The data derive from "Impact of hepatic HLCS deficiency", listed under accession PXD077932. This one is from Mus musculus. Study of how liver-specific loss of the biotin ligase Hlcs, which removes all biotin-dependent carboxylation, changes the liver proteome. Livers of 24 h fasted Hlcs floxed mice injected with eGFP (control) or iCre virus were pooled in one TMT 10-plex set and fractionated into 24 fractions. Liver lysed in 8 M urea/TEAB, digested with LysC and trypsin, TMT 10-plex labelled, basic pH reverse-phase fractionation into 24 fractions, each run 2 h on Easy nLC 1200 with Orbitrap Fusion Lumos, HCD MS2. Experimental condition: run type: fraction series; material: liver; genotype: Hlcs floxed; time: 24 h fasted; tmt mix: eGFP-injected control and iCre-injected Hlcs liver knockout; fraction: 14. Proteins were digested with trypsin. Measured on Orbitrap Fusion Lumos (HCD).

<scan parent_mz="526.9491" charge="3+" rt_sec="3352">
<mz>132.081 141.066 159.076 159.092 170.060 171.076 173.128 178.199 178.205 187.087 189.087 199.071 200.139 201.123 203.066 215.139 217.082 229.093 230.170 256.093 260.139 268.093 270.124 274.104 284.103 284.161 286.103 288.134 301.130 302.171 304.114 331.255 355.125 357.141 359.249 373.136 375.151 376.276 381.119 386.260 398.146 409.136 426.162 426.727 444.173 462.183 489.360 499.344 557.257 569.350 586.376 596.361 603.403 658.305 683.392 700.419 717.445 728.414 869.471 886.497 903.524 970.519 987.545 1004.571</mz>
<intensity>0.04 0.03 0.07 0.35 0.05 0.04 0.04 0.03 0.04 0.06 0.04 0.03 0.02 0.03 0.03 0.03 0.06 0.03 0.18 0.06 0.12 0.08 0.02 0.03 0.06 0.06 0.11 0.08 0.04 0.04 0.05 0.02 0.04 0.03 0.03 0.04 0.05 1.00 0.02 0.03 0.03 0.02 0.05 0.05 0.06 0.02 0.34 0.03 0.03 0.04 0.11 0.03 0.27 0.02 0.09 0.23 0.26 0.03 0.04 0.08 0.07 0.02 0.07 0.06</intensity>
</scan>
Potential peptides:
  ASDTSITWNNLK[TMT6plex] | 0.99
Monoisotopic mass: 1577.8252 Da
Mass error: +0.2 ppm
Bond coverage: 10 of 11
Peak assignments: b2-H2O at 141.066; b2 at 159.076; imm(W) at 159.092; internal-TS-H2O at 171.076; internal-SI-CO at 173.128; internal-TS at 189.087; internal-DT-H2O at 199.071; internal-SI at 201.123; internal-SD at 203.066; internal-IT at 215.139; internal-DT at 217.082; internal-NN at 229.093; tag ion at 230.170; b3-H2O at 256.093; internal-TW-CO at 260.139; internal-TW-H2O at 270.124; b3 at 274.104; internal-TSI-H2O at 284.161; internal-SDT-H2O at 286.103; internal-TW at 288.134; internal-WN at 301.130; internal-TSI at 302.171; internal-SDT at 304.114; b4-H2O at 357.141; y1-NH3 at 359.249; b4 at 375.151; y1 at 376.276; b5-H2O at 444.173; b5 at 462.183; y2 at 489.360; b6-H2O at 557.257; y3-NH3 at 586.376; y3 at 603.403; b7-H2O at 658.305; y4-NH3 at 700.419; y4 at 717.445; y5-NH3 at 886.497; y5 at 903.524; y6-NH3 at 987.545; y6 at 1004.571